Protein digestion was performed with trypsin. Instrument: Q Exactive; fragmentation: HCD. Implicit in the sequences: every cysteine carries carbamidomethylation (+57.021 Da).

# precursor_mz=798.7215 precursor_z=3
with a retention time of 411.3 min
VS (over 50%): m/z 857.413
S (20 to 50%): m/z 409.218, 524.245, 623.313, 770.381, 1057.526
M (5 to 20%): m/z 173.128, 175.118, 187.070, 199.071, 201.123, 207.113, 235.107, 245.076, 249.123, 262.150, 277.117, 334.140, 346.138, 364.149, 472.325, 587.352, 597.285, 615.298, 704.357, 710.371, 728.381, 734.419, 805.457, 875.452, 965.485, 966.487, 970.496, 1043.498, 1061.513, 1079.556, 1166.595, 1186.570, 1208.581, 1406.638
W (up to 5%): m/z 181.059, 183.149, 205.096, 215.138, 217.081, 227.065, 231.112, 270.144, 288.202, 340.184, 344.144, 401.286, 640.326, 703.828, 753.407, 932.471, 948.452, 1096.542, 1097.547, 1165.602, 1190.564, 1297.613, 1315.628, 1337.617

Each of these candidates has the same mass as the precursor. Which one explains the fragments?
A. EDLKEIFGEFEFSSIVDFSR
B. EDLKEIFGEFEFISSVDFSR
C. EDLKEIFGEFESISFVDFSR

C, namely EDLKEIFGEFESISFVDFSR. Series b and y, matched ions: 15 for A, 15 for B and 18 for C.

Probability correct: 99%
Peak labels: y1 +R (175.118); y2 +S (262.150); y3 +F (409.218); y4 +D (524.245); y5 +V (623.313); y6 +F (770.381); y7 +S (857.413); y8 +I (970.496); y9 +S (1057.526); y10 +E (1186.570); b2 +ED (245.076); b5 +LKE (615.298); b6 +I (728.381); b7 +F (875.452); b8 +G (932.471); b9 +E (1061.513); b10 +F (1208.581); b11 +E (1337.617); y11-H2O (1315.628); b2-H2O (227.065); b5-H2O (597.285); b6-H2O (710.371); b9-H2O (1043.498); b10-H2O (1190.564); b12-H2O (1406.638); b12-H2O^2+ (703.828); a2 (217.081); int(SI-CO) (173.128); int(GE) (187.070); int(SI) (201.123); int(FG) (205.096); int(SF-CO) (207.113); int(SF) (235.107); int(EF-CO) (249.123); int(EF) (277.117); int(FGE) (334.140); int(FES-H2O) (346.138); int(FES) (364.149)